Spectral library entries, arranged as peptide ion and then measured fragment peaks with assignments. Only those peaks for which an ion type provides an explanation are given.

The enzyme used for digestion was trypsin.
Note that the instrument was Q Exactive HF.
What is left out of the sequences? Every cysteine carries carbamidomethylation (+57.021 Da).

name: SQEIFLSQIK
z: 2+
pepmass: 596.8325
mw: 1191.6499
peak_list:
- {peak_mz: 120.081, height: 120, assignment: "F immonium"}
- {peak_mz: 129.102, height: 152, assignment: "y(1)-H2O"}
- {peak_mz: 130.086, height: 50, assignment: "y(1)-NH3"}
- {peak_mz: 147.113, height: 85, assignment: "y(1)"}
- {peak_mz: 188.103, height: 59, assignment: "a(2)"}
- {peak_mz: 198.087, height: 57, assignment: "b(2)-H2O"}
- {peak_mz: 199.071, height: 194, assignment: "b(2)-NH3"}
- {peak_mz: 201.123, height: 25, assignment: "int(LS)"}
- {peak_mz: 215.139, height: 70, assignment: "int(EI-CO)"}
- {peak_mz: 216.098, height: 999, assignment: "b(2)"}
- {peak_mz: 233.164, height: 51, assignment: "int(IF-CO)"}
- {peak_mz: 240.098, height: 22, assignment: "int(QE-H2O)"}
- {peak_mz: 242.150, height: 19, assignment: "int(QI)"}
- {peak_mz: 243.134, height: 48, assignment: "int(EI)"}
- {peak_mz: 258.108, height: 39, assignment: "int(QE)"}
- {peak_mz: 260.196, height: 111, assignment: "y(2)"}
- {peak_mz: 261.159, height: 104, assignment: "int(IF)"}
- {peak_mz: 311.171, height: 43, assignment: "int(LSQ-H2O)"}
- {peak_mz: 317.144, height: 25, assignment: "a(3)"}
- {peak_mz: 327.130, height: 47, assignment: "b(3)-H2O"}
- {peak_mz: 328.113, height: 210, assignment: "b(3)-NH3"}
- {peak_mz: 329.181, height: 102, assignment: "int(LSQ)"}
- {peak_mz: 345.140, height: 609, assignment: "b(3)"}
- {peak_mz: 348.192, height: 24, assignment: "int(FLS)"}
- {peak_mz: 370.244, height: 63, assignment: "y(3)-H2O"}
- {peak_mz: 371.191, height: 19, assignment: "int(QEI)"}
- {peak_mz: 371.228, height: 78, assignment: "y(3)-NH3"}
- {peak_mz: 372.192, height: 47, assignment: "int(EIF-H2O)"}
- {peak_mz: 374.243, height: 29, assignment: "int(IFL)"}
- {peak_mz: 388.255, height: 101, assignment: "y(3)"}
- {peak_mz: 390.202, height: 79, assignment: "int(EIF)"}
- {peak_mz: 440.213, height: 28, assignment: "b(4)-H2O"}
- {peak_mz: 441.195, height: 39, assignment: "b(4)-NH3"}
- {peak_mz: 442.265, height: 24, assignment: "int(LSQI)"}
- {peak_mz: 457.278, height: 22, assignment: "y(4)-H2O"}
- {peak_mz: 475.287, height: 444, assignment: "y(4)"}
- {peak_mz: 476.250, height: 92, assignment: "int(FLSQ)"}
- {peak_mz: 503.284, height: 34, assignment: "int(EIFL)"}
- {peak_mz: 544.310, height: 70, assignment: "y(9)-H2O++"}
- {peak_mz: 587.280, height: 36, assignment: "b(5)-H2O"}
- {peak_mz: 588.371, height: 309, assignment: "y(5)"}
- {peak_mz: 605.294, height: 39, assignment: "b(5)"}
- {peak_mz: 690.379, height: 18, assignment: "a(6)"}
- {peak_mz: 700.363, height: 51, assignment: "b(6)-H2O"}
- {peak_mz: 717.430, height: 20, assignment: "y(6)-H2O"}
- {peak_mz: 718.371, height: 42, assignment: "b(6)"}
- {peak_mz: 735.439, height: 919, assignment: "y(6)"}
- {peak_mz: 848.522, height: 509, assignment: "y(7)"}
- {peak_mz: 959.557, height: 86, assignment: "y(8)-H2O"}
- {peak_mz: 977.565, height: 797, assignment: "y(8)"}
- {peak_mz: 1088.595, height: 60, assignment: "y(9)-NH3"}
Posterior probability: 99%

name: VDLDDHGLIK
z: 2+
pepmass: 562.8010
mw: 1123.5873
peak_list:
- {peak_mz: 129.102, height: 999, assignment: "y(1)-H2O"}
- {peak_mz: 130.086, height: 140, assignment: "y(1)-NH3"}
- {peak_mz: 147.113, height: 256, assignment: "y(1)"}
- {peak_mz: 187.108, height: 149, assignment: "a(2)"}
- {peak_mz: 215.102, height: 173, assignment: "b(2)"}
- {peak_mz: 260.196, height: 107, assignment: "y(2)"}
- {peak_mz: 430.302, height: 101, assignment: "y(4)"}
- {peak_mz: 455.753, height: 254, assignment: "y(8)++"}
- {peak_mz: 504.264, height: 70, assignment: "y(9)-H2O++"}
- {peak_mz: 513.266, height: 355, assignment: "y(9)++"}
- {peak_mz: 567.360, height: 162, assignment: "y(5)"}
- {peak_mz: 682.390, height: 100, assignment: "y(6)"}
- {peak_mz: 797.412, height: 168, assignment: "y(7)"}
- {peak_mz: 865.403, height: 134, assignment: "b(8)"}
- {peak_mz: 910.500, height: 200, assignment: "y(8)"}
- {peak_mz: 978.486, height: 92, assignment: "b(9)"}
- {peak_mz: 1025.525, height: 181, assignment: "y(9)"}
Posterior probability: 99%

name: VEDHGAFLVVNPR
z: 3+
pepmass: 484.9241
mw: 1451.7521
peak_list:
- {peak_mz: 120.081, height: 195, assignment: "F immonium"}
- {peak_mz: 158.092, height: 47, assignment: "y(1)-NH3"}
- {peak_mz: 175.119, height: 211, assignment: "y(1)"}
- {peak_mz: 201.123, height: 56, assignment: "a(2)"}
- {peak_mz: 255.145, height: 242, assignment: "y(2)-NH3"}
- {peak_mz: 272.171, height: 261, assignment: "y(2)"}
- {peak_mz: 292.679, height: 53, assignment: "y(5)++"}
- {peak_mz: 369.187, height: 141, assignment: "y(3)-NH3"}
- {peak_mz: 386.214, height: 569, assignment: "y(3)"}
- {peak_mz: 538.224, height: 70, assignment: "b(5)"}
- {peak_mz: 584.350, height: 999, assignment: "y(5)"}
- {peak_mz: 609.260, height: 244, assignment: "b(6)"}
- {peak_mz: 697.435, height: 96, assignment: "y(6)"}
- {peak_mz: 728.336, height: 179, assignment: "a(7)"}
- {peak_mz: 756.329, height: 618, assignment: "b(7)"}
- {peak_mz: 841.421, height: 93, assignment: "a(8)"}
- {peak_mz: 844.501, height: 48, assignment: "y(7)"}
- {peak_mz: 869.412, height: 549, assignment: "b(8)"}
- {peak_mz: 968.484, height: 120, assignment: "b(9)"}
- {peak_mz: 969.485, height: 134, assignment: "b(9) isotope"}
Posterior probability: 99%